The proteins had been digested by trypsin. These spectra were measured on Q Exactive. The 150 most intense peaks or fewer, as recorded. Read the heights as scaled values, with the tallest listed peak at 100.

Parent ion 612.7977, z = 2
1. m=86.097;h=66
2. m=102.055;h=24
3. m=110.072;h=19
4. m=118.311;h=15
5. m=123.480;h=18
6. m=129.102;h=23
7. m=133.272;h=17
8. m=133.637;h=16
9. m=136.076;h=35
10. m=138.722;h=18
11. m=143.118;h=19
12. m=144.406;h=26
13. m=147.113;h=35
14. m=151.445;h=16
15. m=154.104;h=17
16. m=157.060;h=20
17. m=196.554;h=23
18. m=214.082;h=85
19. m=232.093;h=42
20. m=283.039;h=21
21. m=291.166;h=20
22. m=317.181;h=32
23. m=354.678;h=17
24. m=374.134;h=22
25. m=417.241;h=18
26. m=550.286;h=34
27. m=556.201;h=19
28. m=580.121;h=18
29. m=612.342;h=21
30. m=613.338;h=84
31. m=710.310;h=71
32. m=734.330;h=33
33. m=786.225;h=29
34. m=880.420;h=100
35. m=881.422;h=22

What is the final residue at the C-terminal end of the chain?
K = lysine.

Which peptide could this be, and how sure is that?
SSGLGIC(+57.02)TGTGSK
Estimated confidence: 99%

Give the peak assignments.
86.097 L/I immonium; 129.102 y1-H2O; 147.113 y1; 157.060 b2-H2O; 214.082 b3-H2O; 232.093 b3; 291.166 y3; 550.286 y6; 710.310 y7; 880.420 y9; 881.422 y9 M+1

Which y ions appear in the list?
y1, y3, y6, y7 and y9.

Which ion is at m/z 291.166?
The annotation at m/z 291.166 is y3, which stands for the last 3 residues (GSK), charge 1+.

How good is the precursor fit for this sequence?
m/z calculated: 612.7981. Resulting error: -0.6 ppm.

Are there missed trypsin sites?
It has none.